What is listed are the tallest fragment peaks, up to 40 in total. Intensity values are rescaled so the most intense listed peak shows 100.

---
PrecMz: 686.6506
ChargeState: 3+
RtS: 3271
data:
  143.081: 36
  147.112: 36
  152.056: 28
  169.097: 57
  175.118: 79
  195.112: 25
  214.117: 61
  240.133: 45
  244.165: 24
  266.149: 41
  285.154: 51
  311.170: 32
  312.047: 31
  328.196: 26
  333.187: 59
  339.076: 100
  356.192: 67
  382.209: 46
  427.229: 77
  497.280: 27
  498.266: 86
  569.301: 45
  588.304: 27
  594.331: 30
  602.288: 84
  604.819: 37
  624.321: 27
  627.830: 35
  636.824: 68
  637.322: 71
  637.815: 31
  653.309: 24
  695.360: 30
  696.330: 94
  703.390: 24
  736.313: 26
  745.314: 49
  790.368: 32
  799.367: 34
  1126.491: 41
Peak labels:
- 696.330: y_15-H3PO4++
- 498.266: b_7+
- 602.288: y_6+
- 175.118: y_1+
- 427.229: b_6+
- 356.192: b_5+
- 214.117: b_3+
- 333.187: y_3+
- 169.097: int(AP)
- 285.154: b_4+
- 745.314: y_15++
- 240.133: int(AAP)
- 569.301: b_8+
- 266.149: int(APP)
- 143.081: b_2+
- 799.367: y_9-H3PO4+
- 311.170: int(AAAP)
- 736.313: y_15-H2O++
- 328.196: a_5+
- 195.112: int(PP)
Call: AAAAAAAAPPAPTEGAS[Phospho]PGDSAR
Chance of being right: 0.98
Formula: C82H133N26O34P
Precursor error: +4.1 ppm
Bonds covered: 10 of 22
From protein: Caskin-1 (CASKIN1, F6QHA2)
Protein positions: 1345-1367
Protein's organism: Macaca mulatta
Order not shown by the fragments: P9-S17, P18-D20, S21-A22

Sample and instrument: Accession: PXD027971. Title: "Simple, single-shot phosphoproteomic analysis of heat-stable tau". The study covers Macaca mulatta and Rattus norvegicus. Sample conditions: material: dorsolateral prefrontal cortex; time: 25.3 years of age; age group: aged; extract: heat-stable fraction, TiO2 phosphopeptide enrichment. Cleaved with trypsin. The mass spectrometer used for acquisition was Q Exactive.